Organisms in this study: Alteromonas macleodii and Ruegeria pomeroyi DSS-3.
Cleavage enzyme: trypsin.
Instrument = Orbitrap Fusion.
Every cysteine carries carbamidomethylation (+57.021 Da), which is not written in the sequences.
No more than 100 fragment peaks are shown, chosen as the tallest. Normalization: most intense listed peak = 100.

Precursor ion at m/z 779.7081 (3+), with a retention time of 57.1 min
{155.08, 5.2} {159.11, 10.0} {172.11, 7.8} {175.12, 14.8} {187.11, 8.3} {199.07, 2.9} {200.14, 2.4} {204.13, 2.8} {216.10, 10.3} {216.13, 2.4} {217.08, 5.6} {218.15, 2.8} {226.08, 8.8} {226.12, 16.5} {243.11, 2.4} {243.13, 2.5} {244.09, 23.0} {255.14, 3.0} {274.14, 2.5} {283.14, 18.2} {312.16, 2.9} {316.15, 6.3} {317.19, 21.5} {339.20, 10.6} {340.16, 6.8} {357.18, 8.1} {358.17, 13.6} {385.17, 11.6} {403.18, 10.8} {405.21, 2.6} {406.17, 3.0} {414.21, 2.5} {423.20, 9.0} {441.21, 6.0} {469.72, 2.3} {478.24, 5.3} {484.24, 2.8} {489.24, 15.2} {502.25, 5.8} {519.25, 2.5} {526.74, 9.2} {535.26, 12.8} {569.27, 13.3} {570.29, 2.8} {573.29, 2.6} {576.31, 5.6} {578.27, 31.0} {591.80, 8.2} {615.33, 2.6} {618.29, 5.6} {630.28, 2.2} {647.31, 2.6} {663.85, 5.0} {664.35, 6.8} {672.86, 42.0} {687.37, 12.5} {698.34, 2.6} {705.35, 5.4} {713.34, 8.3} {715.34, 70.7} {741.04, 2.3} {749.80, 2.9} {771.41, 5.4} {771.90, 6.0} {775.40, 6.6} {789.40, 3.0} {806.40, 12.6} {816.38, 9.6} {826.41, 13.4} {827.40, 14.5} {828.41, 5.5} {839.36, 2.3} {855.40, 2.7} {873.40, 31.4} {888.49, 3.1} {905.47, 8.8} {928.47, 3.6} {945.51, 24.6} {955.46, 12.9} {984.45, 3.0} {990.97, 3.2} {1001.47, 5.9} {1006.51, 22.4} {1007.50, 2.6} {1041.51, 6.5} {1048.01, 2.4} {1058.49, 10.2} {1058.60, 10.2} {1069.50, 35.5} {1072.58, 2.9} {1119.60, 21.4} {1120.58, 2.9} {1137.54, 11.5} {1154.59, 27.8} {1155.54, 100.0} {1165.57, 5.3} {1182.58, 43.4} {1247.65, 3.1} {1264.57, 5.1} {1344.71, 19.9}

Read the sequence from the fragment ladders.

Precursor m/z 779.7081, charge 3+, neutral mass 2336.102 Da.

For the y series, read from the C-terminus and start from water plus a proton (19.018):
y1 175.12: +156.10 = R
y3 317.19: +142.07 = a gap consistent with A + A
y5 489.24: +172.05 = possibly D + G (order not shown)
y6 618.29: +129.05 = E
y7 715.34: +97.05 = P
y8 816.38: +101.04 = T
y9 873.40: +57.02 = G
y10 1001.47: +128.07 = Q
y11 1058.49: +57.02 = G
y12 1155.54: +97.05 = P
Gap from the last y ion to MH+: 1181.57 = an unresolved gap

b ions: N-terminus first, starting mass one proton (1.007):
b2 244.09: +243.08 = possibly D + Q, or E + N, or G + W (order not shown)
b3 357.18: +113.09 = L/I
b5 570.29: +213.11 = possibly G + R, or N + V (order not shown)
b7 827.40: +257.11 = possibly A + W, or E + Q (order not shown)
b8 955.46: +128.06 = Q
b9 1069.50: +114.04 = N
b10 1182.58: +113.08 = L/I

So far the sequence reads [243.08 Da]L[213.11 Da][257.11 Da]QNLPGQGTPE[172.05 Da][142.07 Da]R, with masses in place of the unread parts. L = Leu or Ile.

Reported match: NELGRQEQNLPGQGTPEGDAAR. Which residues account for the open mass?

243.08 Da is NE, whose residues add up to 243.086.
213.11 Da is GR, whose residues add up to 213.123.
257.11 Da is QE, whose residues add up to 257.101.
172.05 Da is GD, whose residues add up to 172.048.
142.07 Da is AA, whose residues add up to 142.074.
The whole peptide comes to 2336.111 Da, against 2336.102 measured.

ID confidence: high
Peak labels: 155.08 [int PG] | 175.12 [y1] | 216.10 [a2] | 226.08 [b2-H2O] | 243.11 [int QN] | 243.13 [int EL] | 244.09 [b2] | 283.14 [int PGQ] | 317.19 [y3] | 340.16 [int PGQG] | 357.18 [b3] | 358.17 [y7++] | 385.17 [int GTPE] | 405.21 [b7-H2O++] | 414.21 [b7++] | 441.21 [int PGQGT] | 469.72 [b8-NH3++] | 478.24 [b8++] | 489.24 [y5] | 526.74 [b9-NH3++] | 535.26 [b9++] | 569.27 [y12-H2O++] | 570.29 [b5] | 578.27 [y12++] | 591.80 [b10++] | 618.29 [y6] | 715.34 [y7] | 816.38 [y8] | 827.40 [b7] | 855.40 [y9-H2O] | 873.40 [y9] | 955.46 [b8] | 984.45 [y10-NH3] | 990.97 [y19++] | 1001.47 [y10] | 1041.51 [a9] | 1058.49 [y11] | 1069.50 [b9] | 1137.54 [y12-H2O] | 1154.59 [a10] | 1155.54 [y12] | 1165.57 [b10-NH3] | 1182.58 [b10]
Probable co-eluting peptide: SVSEVIGLKQNSNGK (2+, m/z 780.42): 187.11 [b2] | 204.13 [y2] | 274.14 [b3] | 403.18 [b4] | 502.25 [b5] | 519.25 [y5] | 615.33 [b6] | 647.31 [y6] | 775.40 [y7] | 888.49 [y8] | 945.51 [y9] | 1058.60 [y10]